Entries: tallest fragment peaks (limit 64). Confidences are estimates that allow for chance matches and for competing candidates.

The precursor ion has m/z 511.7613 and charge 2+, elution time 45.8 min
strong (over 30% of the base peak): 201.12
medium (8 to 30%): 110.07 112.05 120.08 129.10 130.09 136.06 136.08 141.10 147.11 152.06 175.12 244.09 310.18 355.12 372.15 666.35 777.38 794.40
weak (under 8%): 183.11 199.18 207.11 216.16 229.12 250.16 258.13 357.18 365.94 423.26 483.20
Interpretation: DLQDQIYK
Confidence: 0.99
PTMs: none; Molecular formula: C45H71N11O16; Error: +0.0 ppm; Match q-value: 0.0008; Protein: Protein translocase subunit SecA (secA, Q1LIN6); Position in protein: 425-432; Precursor neutral mass: 1021.508 Da; Order taken from the database: D1-L2, D4-Q5
Explained peaks: y1-H2O at 129.10, y1-NH3 at 130.09, immonium Y at 136.08, y1 at 147.11, a2 at 201.12, b2 at 229.12, internal-QD at 244.09, y2 at 310.18, b3 at 357.18, internal-QDQ at 372.15, y3 at 423.26, y5 at 666.35, y6-NH3 at 777.38, y6 at 794.40

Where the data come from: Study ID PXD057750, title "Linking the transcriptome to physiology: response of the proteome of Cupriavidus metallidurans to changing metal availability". The sample originates from Cupriavidus metallidurans CH34. Sample conditions: medium: Tris-buffered mineral salt medium with sodium gluconate. Enzymatic digestion was performed using trypsin. Data were collected with HCD fragmentation on Orbitrap Exploris 480.